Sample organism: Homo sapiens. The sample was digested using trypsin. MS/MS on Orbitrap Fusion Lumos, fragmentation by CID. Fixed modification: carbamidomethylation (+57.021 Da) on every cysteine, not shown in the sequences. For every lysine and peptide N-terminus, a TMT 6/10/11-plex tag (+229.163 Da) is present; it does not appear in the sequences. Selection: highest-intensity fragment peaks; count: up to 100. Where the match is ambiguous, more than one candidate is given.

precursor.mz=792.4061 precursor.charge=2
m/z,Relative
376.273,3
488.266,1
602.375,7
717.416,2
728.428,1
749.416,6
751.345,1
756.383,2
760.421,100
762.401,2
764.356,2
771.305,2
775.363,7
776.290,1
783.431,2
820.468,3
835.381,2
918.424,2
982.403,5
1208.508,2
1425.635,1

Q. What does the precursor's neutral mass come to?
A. The value is 1582.798 Da, the product of (m/z − 1.00728) and 2.

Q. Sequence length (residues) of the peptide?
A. 9 residues in total.

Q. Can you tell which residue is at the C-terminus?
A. Lysine [K].

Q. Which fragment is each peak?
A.
376.273,y1
602.375,y3
749.416,y4
820.468,y5
488.266,b2
764.356,b4
835.381,b5
982.403,b6
1208.508,b8
918.424,b6-CH4SO
783.431,precursor-H2O^2

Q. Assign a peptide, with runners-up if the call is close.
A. EEM(ox)EAFPEK, probability 0.99

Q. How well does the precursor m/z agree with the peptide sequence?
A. The error is +1.4 ppm relative to the theoretical m/z of 792.4050.

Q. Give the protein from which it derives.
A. Proteasome assembly chaperone 4 (PSMG4, Q5JS54), residues 114 to 122.

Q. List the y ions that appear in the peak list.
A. y1, y3, y4 and y5.

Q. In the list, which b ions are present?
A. b2, b4, b5, b6 and b8.